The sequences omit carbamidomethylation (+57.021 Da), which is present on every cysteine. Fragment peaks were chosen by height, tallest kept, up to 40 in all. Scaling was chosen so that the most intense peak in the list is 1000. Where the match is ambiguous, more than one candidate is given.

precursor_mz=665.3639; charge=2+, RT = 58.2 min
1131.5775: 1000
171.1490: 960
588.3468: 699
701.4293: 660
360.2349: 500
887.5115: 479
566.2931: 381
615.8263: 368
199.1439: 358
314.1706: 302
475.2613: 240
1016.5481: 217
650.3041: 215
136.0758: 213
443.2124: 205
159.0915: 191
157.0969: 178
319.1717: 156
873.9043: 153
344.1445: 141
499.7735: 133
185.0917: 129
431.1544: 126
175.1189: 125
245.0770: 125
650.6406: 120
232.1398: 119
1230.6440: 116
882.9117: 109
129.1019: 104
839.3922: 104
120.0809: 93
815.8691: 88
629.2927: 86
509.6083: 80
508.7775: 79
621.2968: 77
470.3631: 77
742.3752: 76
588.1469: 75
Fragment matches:
y1 +R	175.1189
y2 +G	232.1398
y3 +K	360.2349
y4 +D	475.2613
y5 +L	588.3468
y6 +L	701.4293
y7 +W	887.5115
y8 +E	1016.5481
y8²⁺	508.7775
y9 +D	1131.5775
y9²⁺	566.2931
y10 +V	1230.6440
y10²⁺	615.8263
b2 +VV	199.1439
b3 +D	314.1706
b4 +E	443.2124
b5 +W	629.2927
b6 +L	742.3752
y8-H2O²⁺	499.7735
a2	171.1490
DE internal	245.0770
VDE internal	344.1445
DEW internal	431.1544
W immonium	159.0915
Putative peptide: VVDEWLLDKGR
Confidence: near certain, 99%
Molecular formula: C60H96N16O18
Calculated mass: 1328.7089 Da
Precursor error: +3.3 ppm
Matched intensity: 80%
Bonds covered: 10 of 10
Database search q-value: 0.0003
Measured neutral mass: 1328.713 Da

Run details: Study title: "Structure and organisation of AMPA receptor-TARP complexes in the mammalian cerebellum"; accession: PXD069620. The sample is from Sus scrofa domesticus. Native AMPA receptor complexes were purified from pig cerebellar synaptosomes with a GluA4-selective nanobody and analysed by label-free semi-quantitative proteomics to define core subunit and auxiliary subunit (TARP) composition. Triplicate purifications compared digitonin solubilisation, solubilisation with LMNG, and digitonin solubilisation after immunodepletion of GluA2. Recorded for this sample: material: cerebellar synaptosome AMPA receptor complexes; treatment: GluA4 nanobody (Nb74) pull-down. The protease here was trypsin. Setup: Q Exactive Plus, HCD.